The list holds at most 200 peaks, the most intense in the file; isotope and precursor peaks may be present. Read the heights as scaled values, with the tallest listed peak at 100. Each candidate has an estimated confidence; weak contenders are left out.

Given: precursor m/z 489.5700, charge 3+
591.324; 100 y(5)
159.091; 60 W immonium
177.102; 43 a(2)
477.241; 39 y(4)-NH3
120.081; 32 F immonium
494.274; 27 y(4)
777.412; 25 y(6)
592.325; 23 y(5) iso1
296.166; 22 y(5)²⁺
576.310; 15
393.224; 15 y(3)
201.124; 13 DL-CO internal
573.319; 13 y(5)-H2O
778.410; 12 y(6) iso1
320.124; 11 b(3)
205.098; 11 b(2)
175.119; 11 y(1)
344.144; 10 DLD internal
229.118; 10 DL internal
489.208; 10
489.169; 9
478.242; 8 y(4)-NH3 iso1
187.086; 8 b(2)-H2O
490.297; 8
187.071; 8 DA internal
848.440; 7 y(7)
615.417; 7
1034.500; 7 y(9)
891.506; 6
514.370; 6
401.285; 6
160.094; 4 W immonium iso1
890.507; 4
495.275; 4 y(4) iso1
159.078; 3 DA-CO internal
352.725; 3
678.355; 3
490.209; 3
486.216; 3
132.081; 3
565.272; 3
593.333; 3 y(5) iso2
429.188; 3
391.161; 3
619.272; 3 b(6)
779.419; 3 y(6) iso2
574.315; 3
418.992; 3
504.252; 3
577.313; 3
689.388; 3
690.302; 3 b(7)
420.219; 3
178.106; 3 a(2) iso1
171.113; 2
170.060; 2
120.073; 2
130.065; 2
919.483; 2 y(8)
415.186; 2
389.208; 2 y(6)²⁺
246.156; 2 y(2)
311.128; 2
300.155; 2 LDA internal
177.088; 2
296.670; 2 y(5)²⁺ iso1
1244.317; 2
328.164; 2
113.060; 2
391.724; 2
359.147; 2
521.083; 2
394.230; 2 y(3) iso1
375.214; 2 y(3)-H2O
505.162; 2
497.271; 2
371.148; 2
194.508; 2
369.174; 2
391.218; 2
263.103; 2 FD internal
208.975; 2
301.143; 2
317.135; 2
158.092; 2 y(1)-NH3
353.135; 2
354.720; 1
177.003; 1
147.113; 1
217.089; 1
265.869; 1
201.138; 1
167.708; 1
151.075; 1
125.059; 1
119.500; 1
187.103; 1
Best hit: GFDLDAAWPTFAR
Certainty: 90%
Mods: none
Chemical formula: C69H95N17O19
Precursor mass error: -7.4 ppm
Intensity explained: 76%
Backbone bonds with an ion: 11 of 12
From protein: FYVE and coiled-coil domain-containing protein 1 (FYCO1, Q9BQS8)
Position in protein: 168-180
Species: Homo sapiens
Order not shown by the fragments: G1-F2

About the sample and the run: Origin (species): Homo sapiens. Peptides were produced with trypsin as the protease. Dissociation method: HCD.